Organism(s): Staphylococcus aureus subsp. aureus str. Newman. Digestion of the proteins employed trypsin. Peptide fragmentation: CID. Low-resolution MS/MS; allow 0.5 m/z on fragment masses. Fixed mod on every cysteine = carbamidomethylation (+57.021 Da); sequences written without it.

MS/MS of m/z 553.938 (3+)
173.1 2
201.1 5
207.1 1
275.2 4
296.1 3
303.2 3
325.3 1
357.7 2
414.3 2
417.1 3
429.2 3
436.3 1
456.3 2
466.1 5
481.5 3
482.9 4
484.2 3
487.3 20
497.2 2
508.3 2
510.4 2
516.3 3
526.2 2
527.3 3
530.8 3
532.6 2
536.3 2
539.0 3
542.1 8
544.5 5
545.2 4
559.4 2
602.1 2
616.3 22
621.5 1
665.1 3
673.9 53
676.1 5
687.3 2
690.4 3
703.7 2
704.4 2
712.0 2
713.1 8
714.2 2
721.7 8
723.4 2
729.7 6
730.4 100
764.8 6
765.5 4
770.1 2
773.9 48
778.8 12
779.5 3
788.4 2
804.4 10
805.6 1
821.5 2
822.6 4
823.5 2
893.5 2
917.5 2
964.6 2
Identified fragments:
  484.2 y4
  530.8 y8++
  616.3 y10++ +NG
  673.9 y11++ +D
  730.4 y12++ +I
  487.3 y12+++
  773.9 y13++ +S
  201.1 b2 +LS
  429.2 b4 +ID
  296.1 b3-H2O
Interpretation: LSIDNGEFYHAIDR[Label:13C(6)15N(4)]
Match confidence: 99%
Other contenders: none
Modified residues: a heavy SILAC label on R14
Chemical formula: C67[13C]6H108N16[15N]4O24
Explained intensity: 60%
Bonds covered: 6 of 13
Precursor neutral mass: 1658.792 Da
Stretches of unproven order: N5-G6, E7-H10, A11-R14